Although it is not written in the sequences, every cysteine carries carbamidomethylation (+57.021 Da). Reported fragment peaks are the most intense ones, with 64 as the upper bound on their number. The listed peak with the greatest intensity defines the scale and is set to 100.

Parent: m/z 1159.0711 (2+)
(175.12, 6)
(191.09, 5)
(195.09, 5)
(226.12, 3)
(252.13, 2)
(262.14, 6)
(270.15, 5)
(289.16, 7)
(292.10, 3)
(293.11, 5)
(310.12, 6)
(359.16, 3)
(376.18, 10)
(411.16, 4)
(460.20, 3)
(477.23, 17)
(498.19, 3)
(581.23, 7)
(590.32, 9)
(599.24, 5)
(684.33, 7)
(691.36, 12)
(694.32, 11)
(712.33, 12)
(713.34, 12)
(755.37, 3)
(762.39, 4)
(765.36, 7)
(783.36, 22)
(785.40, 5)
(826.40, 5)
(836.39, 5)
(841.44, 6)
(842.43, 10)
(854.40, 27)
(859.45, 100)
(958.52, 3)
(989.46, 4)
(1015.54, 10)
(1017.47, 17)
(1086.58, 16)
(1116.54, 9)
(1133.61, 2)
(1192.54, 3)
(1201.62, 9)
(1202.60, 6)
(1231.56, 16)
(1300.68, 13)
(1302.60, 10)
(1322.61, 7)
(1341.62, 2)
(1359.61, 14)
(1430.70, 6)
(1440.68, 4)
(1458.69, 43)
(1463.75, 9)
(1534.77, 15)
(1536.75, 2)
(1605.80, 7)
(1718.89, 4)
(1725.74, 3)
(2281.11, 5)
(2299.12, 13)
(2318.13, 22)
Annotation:
- b2, 195.09
- internal PAT-H2O, 252.13
- y2, 262.14
- internal PAT, 270.15
- b3-H2O, 292.10
- b3, 310.12
- y3-NH3, 359.16
- y3, 376.18
- b4, 411.16
- y4-NH3, 460.20
- y4, 477.23
- b5, 498.19
- b6-H2O, 581.23
- y5, 590.32
- b6, 599.24
- a7, 684.33
- y6, 691.36
- b7-H2O, 694.32
- b7, 712.33
- a8, 755.37
- y7, 762.39
- b8-H2O, 765.36
- b8, 783.36
- a9, 826.40
- b9-H2O, 836.39
- y8-H2O, 841.44
- y8-NH3, 842.43
- b9, 854.40
- y8, 859.45
- y9, 958.52
- y10, 1015.54
- b10, 1017.47
- y11, 1086.58
- b11, 1116.54
- y12, 1201.62
- b12, 1231.56
- y13, 1300.68
- b13, 1302.60
- b14-H2O, 1341.62
- b14, 1359.61
- b15-H2O, 1440.68
- b15, 1458.69
- y14, 1463.75
- y15, 1534.77
- y16, 1605.80
- y17, 1718.89
Proposed peptide: HGDTSTLAAYVDAGVPATLTNDK, confident, 99%
Modifications: none | Formula: C99H157N27O37 | Calculated mass: 2316.1234 Da | Precursor error: +1.8 ppm | Explained intensity: 82% | Bond coverage: 20 of 22 | Protein match: Ankyrin repeats (3 copies) (SRIMR7_16680, A0ABY3Z0K8) | Protein positions: 35-57 | Order taken from the database: H1-G2, D22-K23

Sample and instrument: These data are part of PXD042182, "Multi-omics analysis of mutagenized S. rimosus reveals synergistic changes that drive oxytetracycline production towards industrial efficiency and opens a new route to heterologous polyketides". Taxonomy: Streptomyces rimosus subsp. rimosus. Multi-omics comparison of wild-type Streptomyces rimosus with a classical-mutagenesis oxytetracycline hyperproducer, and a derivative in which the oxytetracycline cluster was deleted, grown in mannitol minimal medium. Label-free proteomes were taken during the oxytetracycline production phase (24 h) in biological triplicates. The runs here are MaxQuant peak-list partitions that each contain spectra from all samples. Recorded for this sample: material: cells. The peptides come from proteins digested with trypsin. For these measurements the instrument was Q Exactive HF. Charge deconvolution was applied to those fragments whose charge was readable.